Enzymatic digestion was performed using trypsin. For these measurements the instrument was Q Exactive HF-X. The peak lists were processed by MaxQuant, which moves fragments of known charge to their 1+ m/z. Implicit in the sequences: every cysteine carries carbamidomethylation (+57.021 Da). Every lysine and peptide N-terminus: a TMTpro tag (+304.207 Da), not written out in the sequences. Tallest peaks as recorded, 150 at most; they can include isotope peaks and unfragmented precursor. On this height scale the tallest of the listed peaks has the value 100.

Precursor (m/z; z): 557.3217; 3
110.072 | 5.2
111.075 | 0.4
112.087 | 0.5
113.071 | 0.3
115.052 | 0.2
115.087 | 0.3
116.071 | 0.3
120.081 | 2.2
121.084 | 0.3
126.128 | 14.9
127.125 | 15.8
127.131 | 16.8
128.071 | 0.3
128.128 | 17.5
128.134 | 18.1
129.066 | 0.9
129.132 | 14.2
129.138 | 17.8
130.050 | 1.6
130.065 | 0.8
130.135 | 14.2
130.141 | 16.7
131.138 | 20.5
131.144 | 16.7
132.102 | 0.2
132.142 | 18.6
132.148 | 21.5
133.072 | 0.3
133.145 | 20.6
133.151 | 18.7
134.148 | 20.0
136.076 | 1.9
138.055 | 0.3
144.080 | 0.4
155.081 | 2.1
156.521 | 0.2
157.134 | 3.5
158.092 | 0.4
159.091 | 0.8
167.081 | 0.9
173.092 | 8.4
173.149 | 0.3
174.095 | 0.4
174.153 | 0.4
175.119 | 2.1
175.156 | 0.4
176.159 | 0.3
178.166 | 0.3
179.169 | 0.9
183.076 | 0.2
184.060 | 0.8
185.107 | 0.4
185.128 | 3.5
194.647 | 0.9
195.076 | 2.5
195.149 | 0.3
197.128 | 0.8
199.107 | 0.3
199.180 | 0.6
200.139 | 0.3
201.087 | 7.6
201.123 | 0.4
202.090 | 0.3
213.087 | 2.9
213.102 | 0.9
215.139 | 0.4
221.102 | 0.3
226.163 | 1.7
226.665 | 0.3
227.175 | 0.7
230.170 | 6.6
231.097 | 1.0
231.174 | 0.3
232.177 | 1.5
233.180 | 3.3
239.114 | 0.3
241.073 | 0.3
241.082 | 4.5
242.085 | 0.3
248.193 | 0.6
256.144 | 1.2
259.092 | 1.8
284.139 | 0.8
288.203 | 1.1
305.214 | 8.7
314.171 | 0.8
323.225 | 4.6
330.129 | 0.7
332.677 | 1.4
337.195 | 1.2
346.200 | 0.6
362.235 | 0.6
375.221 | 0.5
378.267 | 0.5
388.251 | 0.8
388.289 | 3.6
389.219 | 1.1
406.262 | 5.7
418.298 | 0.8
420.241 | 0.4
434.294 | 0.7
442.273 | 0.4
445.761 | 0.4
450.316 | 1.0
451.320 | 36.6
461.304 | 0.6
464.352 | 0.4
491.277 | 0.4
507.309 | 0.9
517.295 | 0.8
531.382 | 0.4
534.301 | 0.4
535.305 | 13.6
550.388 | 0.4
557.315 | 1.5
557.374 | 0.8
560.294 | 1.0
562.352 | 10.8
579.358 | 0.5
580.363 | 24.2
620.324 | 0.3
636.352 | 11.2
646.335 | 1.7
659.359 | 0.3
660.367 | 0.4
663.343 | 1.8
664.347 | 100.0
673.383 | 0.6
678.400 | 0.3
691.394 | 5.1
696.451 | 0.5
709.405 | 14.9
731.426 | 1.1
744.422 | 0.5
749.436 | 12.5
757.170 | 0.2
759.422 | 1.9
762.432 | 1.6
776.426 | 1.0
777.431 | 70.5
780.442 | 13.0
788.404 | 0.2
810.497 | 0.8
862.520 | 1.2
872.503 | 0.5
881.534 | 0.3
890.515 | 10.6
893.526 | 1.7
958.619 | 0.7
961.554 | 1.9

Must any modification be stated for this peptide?
No, none.

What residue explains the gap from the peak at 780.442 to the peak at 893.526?
The match is leucine or isoleucine (L/I): gap 113.084, residue mass 113.084.

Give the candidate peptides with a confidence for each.
TEEILAEEK
ID confidence: 99%
Other contenders: none in contention

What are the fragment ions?
451.320: y1; 226.163: y1++; 580.363: y2; 709.405: y3; 780.442: y4; 893.526: y5; 406.262: b1; 535.305: b2; 664.347: b3; 777.431: b4; 890.515: b5; 961.554: b6; 434.294: y1-NH3; 562.352: y2-H2O; 691.394: y3-H2O; 346.200: y3-H2O++; 762.432: y4-H2O; 517.295: b2-H2O; 646.335: b3-H2O; 759.422: b4-H2O; 872.503: b5-H2O; 378.267: a1; 507.309: a2; 636.352: a3; 749.436: a4; 862.520: a5; 157.134: internal LA-CO; 173.092: internal AE-CO; 183.076: internal AE-H2O; 185.128: internal LA; 199.180: internal IL-CO; 201.087: internal AE; 227.175: internal IL; 231.097: internal EE-CO; 241.082: internal EE-H2O; 259.092: internal EE; 314.171: internal LAE; 330.129: internal AEE; 305.214: tag ion; 126.128: reporter ion; 127.125: reporter ion; 127.131: reporter ion; 128.128: reporter ion; 128.134: reporter ion; 129.132: reporter ion; 129.138: reporter ion; 130.135: reporter ion; 130.141: reporter ion; 131.138: reporter ion; 131.144: reporter ion; 132.142: reporter ion; 132.148: reporter ion; 133.145: reporter ion; 133.151: reporter ion; 134.148: reporter ion; 174.095: internal AE-CO isotope; 202.090: internal AE isotope; 226.665: y1++ isotope; 242.085: internal EE-H2O isotope

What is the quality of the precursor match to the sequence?
The error is +0.1 ppm, given a calculated m/z of 557.3216.

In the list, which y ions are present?
y1, y2, y3, y4 and y5.

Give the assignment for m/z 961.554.
The peak at m/z 961.554 is b6: the first 6 residues (TEEILA), charge 1+.